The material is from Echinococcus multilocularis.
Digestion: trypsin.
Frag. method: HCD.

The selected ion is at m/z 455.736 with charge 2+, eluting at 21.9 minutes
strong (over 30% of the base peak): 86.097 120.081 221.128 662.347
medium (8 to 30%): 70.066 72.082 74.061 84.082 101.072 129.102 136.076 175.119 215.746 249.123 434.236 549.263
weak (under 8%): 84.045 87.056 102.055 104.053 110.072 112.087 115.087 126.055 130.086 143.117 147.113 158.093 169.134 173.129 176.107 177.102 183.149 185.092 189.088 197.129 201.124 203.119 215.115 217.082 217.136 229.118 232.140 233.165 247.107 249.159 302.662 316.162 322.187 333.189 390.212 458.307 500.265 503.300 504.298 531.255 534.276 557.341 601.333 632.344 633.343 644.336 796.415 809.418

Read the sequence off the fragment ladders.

The precursor, m/z 455.736 with charge state 2+, has neutral mass 909.457 Da.

y series, read from the C-terminus, beginning at water plus a proton (19.018):
y1 175.119: +156.101 = R
y2 232.140: +57.021 = G
y3 333.189: +101.049 = T
y4 434.236: +101.047 = T
y5 549.263: +115.027 = D
y6 662.347: +113.084 = L/I
y7 809.418: +147.071 = F
From the end of the y ladder to the whole peptide (MH+): 101.05 = T

Result: TFLDTTGR, 909.456 Da (calculated). Telling L from I takes more than these masses.

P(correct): 99%
Fragment annotation:
175.119 → y1+
232.140 → y2+
333.189 → y3+
434.236 → y4+
549.263 → y5+
662.347 → y6+
809.418 → y7+
249.123 → b2+
158.093 → y1-NH3+
215.115 → y2-NH3+
316.162 → y3-NH3+
531.255 → y5-H2O+
644.336 → y6-H2O+
74.061 → a1+
221.128 → a2+
189.088 → internal DT-CO
201.124 → internal LD-CO
217.082 → internal DT
229.118 → internal LD
86.097 → imm L/I
112.087 → imm R-NH3
120.081 → imm F